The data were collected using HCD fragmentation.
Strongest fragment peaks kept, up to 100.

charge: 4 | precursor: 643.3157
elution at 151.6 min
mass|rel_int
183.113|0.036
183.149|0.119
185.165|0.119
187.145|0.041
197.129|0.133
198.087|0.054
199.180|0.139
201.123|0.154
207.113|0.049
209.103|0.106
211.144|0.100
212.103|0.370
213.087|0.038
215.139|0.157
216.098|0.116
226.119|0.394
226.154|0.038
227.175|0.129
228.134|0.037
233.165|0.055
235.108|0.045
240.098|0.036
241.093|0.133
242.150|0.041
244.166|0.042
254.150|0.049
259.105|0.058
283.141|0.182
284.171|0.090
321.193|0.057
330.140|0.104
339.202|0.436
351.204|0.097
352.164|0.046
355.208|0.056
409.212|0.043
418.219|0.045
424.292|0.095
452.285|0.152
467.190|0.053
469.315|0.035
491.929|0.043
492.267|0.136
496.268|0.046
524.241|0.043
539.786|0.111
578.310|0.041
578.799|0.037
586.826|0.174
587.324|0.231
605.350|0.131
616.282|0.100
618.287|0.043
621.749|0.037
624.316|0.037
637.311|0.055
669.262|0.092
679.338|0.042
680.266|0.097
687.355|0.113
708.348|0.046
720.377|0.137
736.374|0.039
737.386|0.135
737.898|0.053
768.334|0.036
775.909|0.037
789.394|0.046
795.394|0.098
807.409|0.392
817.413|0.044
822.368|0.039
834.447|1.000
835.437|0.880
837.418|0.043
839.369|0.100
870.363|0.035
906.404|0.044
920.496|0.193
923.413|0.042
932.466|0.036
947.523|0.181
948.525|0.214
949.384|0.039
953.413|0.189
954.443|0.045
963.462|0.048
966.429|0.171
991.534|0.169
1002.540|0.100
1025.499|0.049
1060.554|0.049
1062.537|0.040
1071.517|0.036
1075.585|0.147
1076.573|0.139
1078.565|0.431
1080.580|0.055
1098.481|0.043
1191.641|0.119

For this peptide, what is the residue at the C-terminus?
Lysine (K)

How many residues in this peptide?
Length: 24 residues.

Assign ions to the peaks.
241.093 = b2-H2O, 242.150 = internal-AVA, 259.105 = b2, 283.141 = internal-PNA, 284.171 = y2, 330.140 = b3, 355.208 = y3, 467.190 = internal-HVDD, 491.929 = y14³⁺, 492.267 = y4, 496.268 = y9²⁺, 539.786 = y10²⁺, 587.324 = y11-H2O²⁺, 605.350 = y5, 637.311 = b6, 720.377 = y6, 736.374 = b7, 737.386 = y14²⁺, 789.394 = y7-H2O, 807.409 = y7, 920.496 = y8, 949.384 = b9-NH3, 966.429 = b9, 991.534 = y9, 1060.554 = y10-H2O, 1071.517 = y20²⁺, 1078.565 = y10, 1191.641 = y11

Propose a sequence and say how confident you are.
[+43.0058]-TNAVAHVDDMPNALSALSDLHAHK
Confidence: 99%

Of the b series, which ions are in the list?
b2, b3, b6, b7 and b9.

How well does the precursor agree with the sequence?
The error is -0.2 ppm, given a calculated m/z of 643.3159.